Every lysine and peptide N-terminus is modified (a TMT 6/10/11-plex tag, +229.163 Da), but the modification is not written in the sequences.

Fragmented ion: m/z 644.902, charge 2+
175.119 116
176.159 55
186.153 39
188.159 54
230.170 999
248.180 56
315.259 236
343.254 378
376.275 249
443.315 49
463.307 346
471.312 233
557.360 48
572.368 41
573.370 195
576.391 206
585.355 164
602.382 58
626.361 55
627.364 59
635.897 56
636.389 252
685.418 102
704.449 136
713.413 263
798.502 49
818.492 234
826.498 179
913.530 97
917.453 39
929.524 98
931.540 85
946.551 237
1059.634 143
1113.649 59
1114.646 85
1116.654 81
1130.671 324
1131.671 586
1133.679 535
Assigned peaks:
* 230.170 = tag ion
* 315.259 = a1
* 343.254 = b1
* 376.275 = y1
* 443.315 = a2
* 463.307 = y2
* 471.312 = b2
* 557.360 = a3
* 576.391 = y3
* 585.355 = b3
* 635.897 = precursor-H2O^2
* 636.389 = precursor-NH3^2
* 685.418 = a4
* 704.449 = y4
* 713.413 = b4
* 798.502 = a5
* 818.492 = y5
* 826.498 = b5
* 913.530 = b6
* 929.524 = y6-NH3
* 946.551 = y6
Peptide call: LQNQLSK 99%
Modified residues: only the fixed ones
Elemental formula: C51[13C]8H103N13[15N]2O16
Intensity explained: 63%
Bonds covered: 6 of 6
Taxon: Drosophila melanogaster
Observed mass: 1287.789 Da
Order not fixed by the main ion series: none

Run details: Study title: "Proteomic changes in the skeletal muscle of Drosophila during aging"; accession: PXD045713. Species of origin: Drosophila melanogaster. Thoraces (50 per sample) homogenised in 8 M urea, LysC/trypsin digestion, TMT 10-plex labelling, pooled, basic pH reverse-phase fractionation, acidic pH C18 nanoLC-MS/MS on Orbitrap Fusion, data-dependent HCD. Recorded for this sample: run type: fraction series; strain: w1118; material: thorax (skeletal muscle), male; mixed conditions: age 1 week and 8 weeks; fraction: 1. The protein sample was treated with trypsin for digestion. The instrument in this experiment was Orbitrap Fusion; ions were fragmented by HCD.